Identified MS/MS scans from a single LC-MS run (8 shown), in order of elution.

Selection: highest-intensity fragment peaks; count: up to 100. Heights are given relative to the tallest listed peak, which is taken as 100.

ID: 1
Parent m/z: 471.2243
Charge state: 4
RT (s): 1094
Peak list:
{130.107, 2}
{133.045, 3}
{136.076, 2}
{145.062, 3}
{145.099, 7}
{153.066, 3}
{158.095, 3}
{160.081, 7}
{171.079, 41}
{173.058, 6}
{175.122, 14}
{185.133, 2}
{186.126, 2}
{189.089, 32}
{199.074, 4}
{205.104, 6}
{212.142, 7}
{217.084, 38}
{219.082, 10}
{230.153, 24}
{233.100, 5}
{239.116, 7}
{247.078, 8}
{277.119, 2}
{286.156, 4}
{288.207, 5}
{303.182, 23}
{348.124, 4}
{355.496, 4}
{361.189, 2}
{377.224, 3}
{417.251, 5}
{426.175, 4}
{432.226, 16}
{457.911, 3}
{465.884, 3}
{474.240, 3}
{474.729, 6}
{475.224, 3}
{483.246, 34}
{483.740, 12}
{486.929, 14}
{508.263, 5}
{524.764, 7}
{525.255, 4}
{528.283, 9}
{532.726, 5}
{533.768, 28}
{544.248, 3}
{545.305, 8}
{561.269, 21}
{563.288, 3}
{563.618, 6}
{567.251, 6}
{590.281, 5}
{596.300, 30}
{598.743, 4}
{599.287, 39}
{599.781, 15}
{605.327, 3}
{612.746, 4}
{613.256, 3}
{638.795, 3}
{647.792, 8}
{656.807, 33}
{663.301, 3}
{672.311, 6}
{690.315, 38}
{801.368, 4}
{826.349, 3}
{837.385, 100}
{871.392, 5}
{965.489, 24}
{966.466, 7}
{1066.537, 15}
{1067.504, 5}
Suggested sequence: THYHAMHADC[Carbamidomethyl]LQELR (high)
Modified residues: carbamidomethylation on C10; Precursor error: +14.4 ppm; Backbone bonds with an ion: 8 of 14
Peaks accounted for:
175.12 y1
288.21 y2
417.25 y3
545.31 y4
672.31 y11^2
239.12 b2
532.73 b9^2
612.75 b10^2
158.10 y1-NH3
528.28 y4-NH3
663.30 y11-H2O^2
133.05 imm. C(cam)
136.08 imm. Y

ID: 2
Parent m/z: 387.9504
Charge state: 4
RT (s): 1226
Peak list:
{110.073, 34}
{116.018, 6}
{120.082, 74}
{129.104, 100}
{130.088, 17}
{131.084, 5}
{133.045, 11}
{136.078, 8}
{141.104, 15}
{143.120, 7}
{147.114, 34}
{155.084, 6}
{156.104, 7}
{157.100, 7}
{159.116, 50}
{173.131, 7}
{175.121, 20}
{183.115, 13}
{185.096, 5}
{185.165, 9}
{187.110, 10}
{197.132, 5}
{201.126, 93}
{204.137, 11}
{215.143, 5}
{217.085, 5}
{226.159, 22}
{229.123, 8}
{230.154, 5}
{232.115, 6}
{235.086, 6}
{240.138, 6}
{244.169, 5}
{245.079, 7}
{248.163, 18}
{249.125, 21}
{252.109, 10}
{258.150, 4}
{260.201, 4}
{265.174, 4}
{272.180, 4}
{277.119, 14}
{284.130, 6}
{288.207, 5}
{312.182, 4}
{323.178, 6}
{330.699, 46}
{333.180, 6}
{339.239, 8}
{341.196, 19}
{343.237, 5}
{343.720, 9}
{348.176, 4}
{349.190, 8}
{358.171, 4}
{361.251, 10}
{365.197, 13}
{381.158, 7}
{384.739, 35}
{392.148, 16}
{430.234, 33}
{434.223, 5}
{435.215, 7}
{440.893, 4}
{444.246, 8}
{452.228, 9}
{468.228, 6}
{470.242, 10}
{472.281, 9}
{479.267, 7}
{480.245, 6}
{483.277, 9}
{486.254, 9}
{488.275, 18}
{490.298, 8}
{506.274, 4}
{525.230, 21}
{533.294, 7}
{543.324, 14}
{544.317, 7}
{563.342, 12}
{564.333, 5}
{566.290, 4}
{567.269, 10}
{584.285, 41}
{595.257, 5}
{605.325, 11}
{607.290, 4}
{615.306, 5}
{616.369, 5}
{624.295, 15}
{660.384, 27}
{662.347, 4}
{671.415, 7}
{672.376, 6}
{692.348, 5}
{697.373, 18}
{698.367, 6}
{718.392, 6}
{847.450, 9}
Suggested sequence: DLNHIC[Carbamidomethyl]VINEHGK (very high)
Modified residues: carbamidomethylation on C6; Precursor error: +13.6 ppm; Backbone bonds with an ion: 7 of 12
Peaks accounted for:
147.11 y1
204.14 y2
341.20 y3
470.24 y4
584.29 y5
697.37 y6
349.19 y6^2
440.89 y11^3
229.12 b2
468.23 b12^3
129.10 y1-H2O
130.09 y1-NH3
187.11 y2-NH3
452.23 y4-H2O
567.27 y5-NH3
284.13 y5-NH3^2
201.13 a2
365.20 int(LNH)
381.16 int(NEH)
525.23 int(NHIC[Carbamidomethyl])
110.07 imm. H
133.05 imm. C(cam)

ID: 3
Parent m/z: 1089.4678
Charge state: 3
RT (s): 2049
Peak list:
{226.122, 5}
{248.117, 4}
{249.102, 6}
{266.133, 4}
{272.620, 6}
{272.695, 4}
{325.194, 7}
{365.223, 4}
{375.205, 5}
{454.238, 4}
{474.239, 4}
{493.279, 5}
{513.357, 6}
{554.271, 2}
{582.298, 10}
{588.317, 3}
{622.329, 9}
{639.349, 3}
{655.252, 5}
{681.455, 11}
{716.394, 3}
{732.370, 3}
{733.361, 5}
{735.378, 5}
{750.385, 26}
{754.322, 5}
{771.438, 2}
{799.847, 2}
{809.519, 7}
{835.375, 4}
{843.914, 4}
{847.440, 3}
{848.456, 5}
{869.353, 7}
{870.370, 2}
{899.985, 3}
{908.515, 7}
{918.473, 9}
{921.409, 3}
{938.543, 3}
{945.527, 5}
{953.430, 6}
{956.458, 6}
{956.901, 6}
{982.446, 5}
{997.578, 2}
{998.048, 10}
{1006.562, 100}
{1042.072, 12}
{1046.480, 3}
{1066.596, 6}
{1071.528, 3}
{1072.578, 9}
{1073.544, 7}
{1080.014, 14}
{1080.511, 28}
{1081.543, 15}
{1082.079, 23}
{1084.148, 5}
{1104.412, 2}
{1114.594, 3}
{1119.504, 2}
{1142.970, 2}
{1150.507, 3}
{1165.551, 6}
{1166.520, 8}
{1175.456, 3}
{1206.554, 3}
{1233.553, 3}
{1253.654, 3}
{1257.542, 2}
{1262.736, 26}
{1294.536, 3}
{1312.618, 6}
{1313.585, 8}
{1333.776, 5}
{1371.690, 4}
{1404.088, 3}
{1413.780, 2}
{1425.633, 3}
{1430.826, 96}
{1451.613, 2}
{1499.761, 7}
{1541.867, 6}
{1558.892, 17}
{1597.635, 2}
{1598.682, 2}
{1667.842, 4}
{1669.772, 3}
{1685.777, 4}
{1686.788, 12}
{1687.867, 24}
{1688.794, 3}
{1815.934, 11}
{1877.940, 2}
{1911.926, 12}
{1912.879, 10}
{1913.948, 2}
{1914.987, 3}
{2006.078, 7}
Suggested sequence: GC[Carbamidomethyl]ATASMC[Carbamidomethyl]QHAHLGDAFSMNHIDVSC[Carbamidomethyl]C[Carbamidomethyl]TK (high)
Modified residues: carbamidomethylation on C2, carbamidomethylation on C8, carbamidomethylation on C26 and carbamidomethylation on C27; Precursor error: +16.1 ppm; Backbone bonds with an ion: 13 of 28
Peaks accounted for:
655.25 y5
754.32 y6
869.35 y7
982.45 y8
1119.50 y9
1233.55 y10
1451.61 y12
1598.68 y13
799.85 y13^2
835.38 y14^2
1046.48 y18^2
1150.51 y20^2
1294.54 y22^2
1104.41 b10
1175.46 b11
1597.64 b15
1142.97 b21^2

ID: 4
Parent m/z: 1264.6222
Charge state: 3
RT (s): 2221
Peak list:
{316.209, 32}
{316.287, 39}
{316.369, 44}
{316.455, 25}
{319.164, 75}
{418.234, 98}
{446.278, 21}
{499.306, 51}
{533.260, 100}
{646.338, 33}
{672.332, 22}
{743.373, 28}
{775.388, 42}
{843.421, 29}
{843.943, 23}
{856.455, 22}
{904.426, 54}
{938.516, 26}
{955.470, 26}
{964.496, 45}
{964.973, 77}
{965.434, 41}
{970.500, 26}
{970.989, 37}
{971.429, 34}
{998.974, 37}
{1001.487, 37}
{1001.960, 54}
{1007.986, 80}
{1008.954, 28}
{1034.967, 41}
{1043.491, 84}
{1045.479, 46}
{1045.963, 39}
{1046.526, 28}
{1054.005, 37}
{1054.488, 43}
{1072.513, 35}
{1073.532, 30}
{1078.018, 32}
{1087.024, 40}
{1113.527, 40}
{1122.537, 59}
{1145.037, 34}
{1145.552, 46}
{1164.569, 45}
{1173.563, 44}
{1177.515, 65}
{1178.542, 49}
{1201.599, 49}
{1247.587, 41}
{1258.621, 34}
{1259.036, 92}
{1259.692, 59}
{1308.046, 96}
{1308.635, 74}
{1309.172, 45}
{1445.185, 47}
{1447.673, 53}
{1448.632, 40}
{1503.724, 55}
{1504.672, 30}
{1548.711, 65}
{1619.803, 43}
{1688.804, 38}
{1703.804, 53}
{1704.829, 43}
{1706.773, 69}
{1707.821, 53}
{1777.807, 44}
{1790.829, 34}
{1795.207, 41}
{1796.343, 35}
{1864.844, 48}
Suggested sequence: KRVDVEESEASSSVSISHSASATGNVC[Carbamidomethyl]IEEIDVDGK (high)
Modified residues: carbamidomethylation on C27; Precursor error: +17.0 ppm; Backbone bonds with an ion: 17 of 35
Peaks accounted for:
319.16 y3
418.23 y4
533.26 y5
646.34 y6
775.39 y7
904.43 y8
1447.67 y13
1548.71 y14
1706.77 y16
1777.81 y17
1864.84 y18
1145.04 y22^2
499.31 b4
856.46 b7
1072.51 b9
1503.72 b14
1007.99 b19^2
1043.49 b20^2
1087.02 b21^2
1122.54 b22^2
1258.62 b25^2
1688.80 y16-H2O
743.37 b14-H2O^2
843.42 b16-H2O^2
955.47 b18-H2O^2
998.97 b19-H2O^2
1078.02 b21-H2O^2
1113.53 b22-H2O^2
1164.57 b23-NH3^2

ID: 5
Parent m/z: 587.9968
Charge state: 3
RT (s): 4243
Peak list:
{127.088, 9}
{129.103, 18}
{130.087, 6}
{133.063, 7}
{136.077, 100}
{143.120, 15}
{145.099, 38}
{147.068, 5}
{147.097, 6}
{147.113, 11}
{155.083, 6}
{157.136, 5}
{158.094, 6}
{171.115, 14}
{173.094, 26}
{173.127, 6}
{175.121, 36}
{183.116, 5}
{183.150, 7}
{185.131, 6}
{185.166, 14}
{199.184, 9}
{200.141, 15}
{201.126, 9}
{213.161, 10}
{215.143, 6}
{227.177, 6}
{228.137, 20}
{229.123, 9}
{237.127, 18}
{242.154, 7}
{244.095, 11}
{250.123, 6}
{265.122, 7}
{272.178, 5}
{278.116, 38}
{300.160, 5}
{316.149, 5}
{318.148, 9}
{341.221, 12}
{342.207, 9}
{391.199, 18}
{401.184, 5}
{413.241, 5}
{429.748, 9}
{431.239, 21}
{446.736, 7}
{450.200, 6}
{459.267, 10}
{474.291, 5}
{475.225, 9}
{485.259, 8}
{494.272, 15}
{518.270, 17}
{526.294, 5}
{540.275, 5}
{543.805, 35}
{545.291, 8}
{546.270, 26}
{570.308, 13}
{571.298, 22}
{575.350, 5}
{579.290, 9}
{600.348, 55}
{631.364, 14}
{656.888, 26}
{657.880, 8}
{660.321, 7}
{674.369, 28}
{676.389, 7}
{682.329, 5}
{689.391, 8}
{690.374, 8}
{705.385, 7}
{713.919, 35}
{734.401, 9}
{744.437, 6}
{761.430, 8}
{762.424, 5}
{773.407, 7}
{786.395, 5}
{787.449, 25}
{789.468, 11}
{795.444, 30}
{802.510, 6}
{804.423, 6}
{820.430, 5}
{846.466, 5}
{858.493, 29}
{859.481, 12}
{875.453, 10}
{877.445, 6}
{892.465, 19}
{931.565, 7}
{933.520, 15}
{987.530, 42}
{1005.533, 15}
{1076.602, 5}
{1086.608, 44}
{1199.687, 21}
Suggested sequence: M[Oxidation]RITRTENEIELLK (high)
Modified residues: oxidation on M1; Precursor error: +13.1 ppm; Backbone bonds with an ion: 6 of 13
Peaks accounted for:
147.11 y1
744.44 y6
858.49 y7
429.75 y7^2
987.53 y8
494.27 y8^2
518.27 b4
674.37 b5
130.09 y1-NH3
485.26 y8-H2O^2

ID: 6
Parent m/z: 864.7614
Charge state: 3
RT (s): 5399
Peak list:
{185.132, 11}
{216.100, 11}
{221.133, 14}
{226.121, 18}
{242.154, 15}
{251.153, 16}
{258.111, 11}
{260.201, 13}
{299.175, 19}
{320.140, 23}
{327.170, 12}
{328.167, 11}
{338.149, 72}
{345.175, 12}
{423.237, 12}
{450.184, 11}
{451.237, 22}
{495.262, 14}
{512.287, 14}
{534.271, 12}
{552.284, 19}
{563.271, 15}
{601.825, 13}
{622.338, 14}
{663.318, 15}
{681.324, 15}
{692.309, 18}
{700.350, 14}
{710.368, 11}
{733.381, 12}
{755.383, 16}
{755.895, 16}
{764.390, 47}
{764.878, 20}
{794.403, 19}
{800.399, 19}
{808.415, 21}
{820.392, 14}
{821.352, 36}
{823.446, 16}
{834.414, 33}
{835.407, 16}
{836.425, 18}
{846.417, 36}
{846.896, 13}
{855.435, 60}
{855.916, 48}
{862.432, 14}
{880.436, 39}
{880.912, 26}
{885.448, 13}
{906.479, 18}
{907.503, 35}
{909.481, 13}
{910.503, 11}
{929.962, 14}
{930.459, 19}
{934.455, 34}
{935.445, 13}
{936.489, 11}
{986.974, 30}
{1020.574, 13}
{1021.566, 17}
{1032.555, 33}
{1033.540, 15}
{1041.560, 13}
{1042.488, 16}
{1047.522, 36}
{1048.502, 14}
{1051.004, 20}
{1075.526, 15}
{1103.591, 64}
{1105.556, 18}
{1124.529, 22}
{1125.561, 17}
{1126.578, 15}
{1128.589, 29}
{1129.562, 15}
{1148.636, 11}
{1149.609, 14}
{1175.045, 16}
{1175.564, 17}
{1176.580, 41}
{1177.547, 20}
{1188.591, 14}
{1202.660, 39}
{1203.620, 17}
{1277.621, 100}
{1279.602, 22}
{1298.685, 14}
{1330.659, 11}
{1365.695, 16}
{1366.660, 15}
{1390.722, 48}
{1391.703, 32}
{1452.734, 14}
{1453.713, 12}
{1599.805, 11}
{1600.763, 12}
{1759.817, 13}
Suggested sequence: GSVTFQNVC[Carbamidomethyl]FSYPC[Carbamidomethyl]RPGFEVLK (high)
Modified residues: carbamidomethylation on C9 and carbamidomethylation on C14; Precursor error: +12.4 ppm; Backbone bonds with an ion: 11 of 21
Peaks accounted for:
260.20 y2
601.83 y10^2
1365.70 y11
1452.73 y12
1599.81 y13
800.40 y13^2
1759.82 y14
929.96 y15^2
986.97 y16^2
1051.00 y17^2
1124.53 y18^2
1175.05 y19^2
345.18 b4
1042.49 y17-NH3^2
226.12 b3-H2O
327.17 b4-H2O
930.46 y15^2 iso1

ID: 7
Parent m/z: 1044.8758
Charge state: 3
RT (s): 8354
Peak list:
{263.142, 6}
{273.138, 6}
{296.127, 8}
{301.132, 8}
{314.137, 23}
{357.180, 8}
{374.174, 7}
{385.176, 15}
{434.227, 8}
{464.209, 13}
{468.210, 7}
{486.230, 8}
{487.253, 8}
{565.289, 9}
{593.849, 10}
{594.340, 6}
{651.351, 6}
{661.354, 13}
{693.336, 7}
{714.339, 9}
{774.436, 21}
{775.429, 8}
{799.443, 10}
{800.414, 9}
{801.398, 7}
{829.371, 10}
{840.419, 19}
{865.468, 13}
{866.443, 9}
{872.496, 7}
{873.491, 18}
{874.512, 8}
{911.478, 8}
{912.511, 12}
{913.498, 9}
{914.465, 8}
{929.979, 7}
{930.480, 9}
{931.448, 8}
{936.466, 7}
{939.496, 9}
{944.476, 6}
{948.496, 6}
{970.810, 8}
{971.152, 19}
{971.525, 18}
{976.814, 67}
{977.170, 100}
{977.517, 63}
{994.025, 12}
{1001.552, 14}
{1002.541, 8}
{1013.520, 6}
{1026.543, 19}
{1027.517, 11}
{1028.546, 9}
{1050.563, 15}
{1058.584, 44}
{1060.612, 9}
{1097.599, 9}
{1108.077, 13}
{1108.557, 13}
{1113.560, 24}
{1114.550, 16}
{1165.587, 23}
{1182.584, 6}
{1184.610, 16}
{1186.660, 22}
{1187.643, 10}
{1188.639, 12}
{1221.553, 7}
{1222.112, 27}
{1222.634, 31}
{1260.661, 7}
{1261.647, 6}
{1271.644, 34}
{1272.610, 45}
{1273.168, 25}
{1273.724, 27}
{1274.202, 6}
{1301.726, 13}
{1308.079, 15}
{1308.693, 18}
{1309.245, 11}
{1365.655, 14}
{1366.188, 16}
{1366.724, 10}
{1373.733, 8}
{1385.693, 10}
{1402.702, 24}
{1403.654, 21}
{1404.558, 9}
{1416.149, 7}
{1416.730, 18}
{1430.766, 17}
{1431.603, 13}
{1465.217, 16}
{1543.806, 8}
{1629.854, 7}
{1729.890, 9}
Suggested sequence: GFPTDATLDDIKEWLEDKGQVLNIQMR (very high)
Modified residues: none; Precursor error: +14.6 ppm; Backbone bonds with an ion: 17 of 26
Peaks accounted for:
661.35 y5
774.44 y6
873.49 y7
1001.55 y8
1058.58 y9
1186.66 y10
593.85 y10^2
651.35 y11^2
1430.77 y12
1543.81 y13
1729.89 y14
865.47 y14^2
929.98 y15^2
994.03 y16^2
1050.56 y17^2
1108.08 y18^2
1165.59 y19^2
1222.11 y20^2
944.48 y24^3
1403.65 b13
693.34 b13-H2O^2
930.48 y15^2 iso1

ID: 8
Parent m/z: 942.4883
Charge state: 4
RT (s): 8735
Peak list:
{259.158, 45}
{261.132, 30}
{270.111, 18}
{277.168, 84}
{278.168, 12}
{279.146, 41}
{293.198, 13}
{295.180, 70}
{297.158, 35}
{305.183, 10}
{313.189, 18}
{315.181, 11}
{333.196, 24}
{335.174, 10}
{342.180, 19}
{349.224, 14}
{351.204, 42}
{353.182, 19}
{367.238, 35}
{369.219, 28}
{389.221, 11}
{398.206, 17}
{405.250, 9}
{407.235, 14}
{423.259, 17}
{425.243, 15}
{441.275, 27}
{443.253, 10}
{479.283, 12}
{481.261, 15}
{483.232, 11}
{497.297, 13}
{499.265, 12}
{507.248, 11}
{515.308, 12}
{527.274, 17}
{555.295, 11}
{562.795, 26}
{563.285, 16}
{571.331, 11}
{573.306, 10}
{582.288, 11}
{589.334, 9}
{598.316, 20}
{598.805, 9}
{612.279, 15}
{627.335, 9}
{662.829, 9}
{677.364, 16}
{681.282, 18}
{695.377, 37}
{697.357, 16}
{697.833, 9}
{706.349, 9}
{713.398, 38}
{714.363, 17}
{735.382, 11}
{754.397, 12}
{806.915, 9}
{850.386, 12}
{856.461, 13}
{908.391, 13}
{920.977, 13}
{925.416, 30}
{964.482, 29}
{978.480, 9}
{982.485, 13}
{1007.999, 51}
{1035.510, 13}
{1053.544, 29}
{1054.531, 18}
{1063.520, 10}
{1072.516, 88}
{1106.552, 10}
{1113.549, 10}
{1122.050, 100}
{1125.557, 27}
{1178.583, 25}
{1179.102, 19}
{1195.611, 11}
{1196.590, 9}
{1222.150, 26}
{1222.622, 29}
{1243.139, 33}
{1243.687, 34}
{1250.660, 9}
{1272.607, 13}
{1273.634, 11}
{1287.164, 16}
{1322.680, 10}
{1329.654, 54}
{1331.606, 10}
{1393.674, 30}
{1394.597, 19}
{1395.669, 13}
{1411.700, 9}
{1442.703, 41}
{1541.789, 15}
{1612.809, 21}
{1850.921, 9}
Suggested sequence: TGPAATTLPDGAAAESLVESSEVAVIGFFKDVESDSAK (high)
Modified residues: none; Precursor error: +20.4 ppm; Backbone bonds with an ion: 21 of 37
Peaks accounted for:
305.18 y3
507.25 y5
850.39 y8
978.48 y9
1125.56 y10
563.29 y10^2
1272.61 y11
1329.65 y12
1442.70 y13
1541.79 y14
1612.81 y15
806.92 y15^2
856.46 y16^2
920.98 y17^2
964.48 y18^2
1008.00 y19^2
1072.52 y20^2
1122.05 y21^2
1178.58 y22^2
1222.62 y37^3
398.21 b5
982.49 b11
1195.61 b14
1063.52 y20-H2O^2
1113.55 y21-NH3^2
582.29 b7-H2O
695.38 b8-H2O
1035.51 b12-H2O
1106.55 b13-H2O
1393.67 b16-H2O
270.11 int(PDG)
297.16 int(GPAA)

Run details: Origin (species): Homo sapiens. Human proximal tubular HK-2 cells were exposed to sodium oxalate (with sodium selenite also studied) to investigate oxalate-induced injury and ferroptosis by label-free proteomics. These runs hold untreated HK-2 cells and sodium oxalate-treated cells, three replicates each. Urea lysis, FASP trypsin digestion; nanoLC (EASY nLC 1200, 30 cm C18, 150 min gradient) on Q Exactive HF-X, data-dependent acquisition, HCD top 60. Conditions of this sample: strain: HK-2; material: cells. Proteolytic enzyme: trypsin. Fragmentation method: HCD.